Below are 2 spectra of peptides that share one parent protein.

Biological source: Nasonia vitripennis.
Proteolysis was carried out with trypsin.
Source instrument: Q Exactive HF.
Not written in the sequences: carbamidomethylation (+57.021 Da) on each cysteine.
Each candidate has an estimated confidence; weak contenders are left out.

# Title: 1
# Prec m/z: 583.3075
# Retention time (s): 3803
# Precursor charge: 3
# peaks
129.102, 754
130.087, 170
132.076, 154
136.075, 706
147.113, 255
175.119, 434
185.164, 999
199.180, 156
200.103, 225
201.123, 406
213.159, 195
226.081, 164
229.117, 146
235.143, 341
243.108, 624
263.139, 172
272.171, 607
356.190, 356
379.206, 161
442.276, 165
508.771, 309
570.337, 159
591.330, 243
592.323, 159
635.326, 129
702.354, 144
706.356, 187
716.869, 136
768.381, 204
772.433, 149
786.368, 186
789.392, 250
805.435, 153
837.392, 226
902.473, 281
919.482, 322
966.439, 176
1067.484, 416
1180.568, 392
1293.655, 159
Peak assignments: y1 (147.113), y6 (591.330), y7 (706.356), y8 (837.392), y9 (966.439), y10 (1067.484), y11 (1180.568), y12 (1293.655), y14(2+) (768.381), b2 (213.159), y1-H2O (129.102), y1-NH3 (130.087), y13-H2O(2+) (702.354), a2 (185.164), int(INQ) (356.190)
Ranking:
1) VINQILTEMDGMGAKK [secure]

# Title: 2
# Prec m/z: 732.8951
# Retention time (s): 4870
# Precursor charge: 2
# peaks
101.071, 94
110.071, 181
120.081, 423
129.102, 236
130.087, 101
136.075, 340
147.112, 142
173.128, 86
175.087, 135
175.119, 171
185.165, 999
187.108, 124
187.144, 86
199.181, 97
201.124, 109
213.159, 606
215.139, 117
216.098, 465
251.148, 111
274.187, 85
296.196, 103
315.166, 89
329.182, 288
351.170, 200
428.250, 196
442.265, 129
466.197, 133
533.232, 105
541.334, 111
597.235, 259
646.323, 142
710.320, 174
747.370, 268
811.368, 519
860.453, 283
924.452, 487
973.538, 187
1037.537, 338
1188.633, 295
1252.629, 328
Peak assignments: y1 (147.112), y3 (351.170), y4 (466.197), y5 (597.235), y6 (710.320), y7 (811.368), y8 (924.452), y9 (1037.537), y11 (1252.629), b2 (213.159), b4 (428.250), b5 (541.334), y1-H2O (129.102), y1-NH3 (130.087), y6-CH4SO (646.323), y7-CH4SO (747.370), y8-CH4SO (860.453), y9-CH4SO (973.538), y11-CH4SO (1188.633), a2 (185.165), int(VS) (187.108), int(LT-CO) (187.144), int(LT) (215.139), int(SQ) (216.098), int(VSQ) (315.166), int(SQL) (329.182), int(SQLL) (442.265), immonium Q (101.071)
Ranking:
1) IVSQLLTLMDGM[+15.9949]K [secure]

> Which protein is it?
vesicle-fusing ATPase (A0A7M7G6V3).

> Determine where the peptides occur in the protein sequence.
IVSQLLTLMDGMK (322-334), VINQILTEMDGMGAKK (598-613).

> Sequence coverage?
Coverage by residue: 29 of 801 (4%).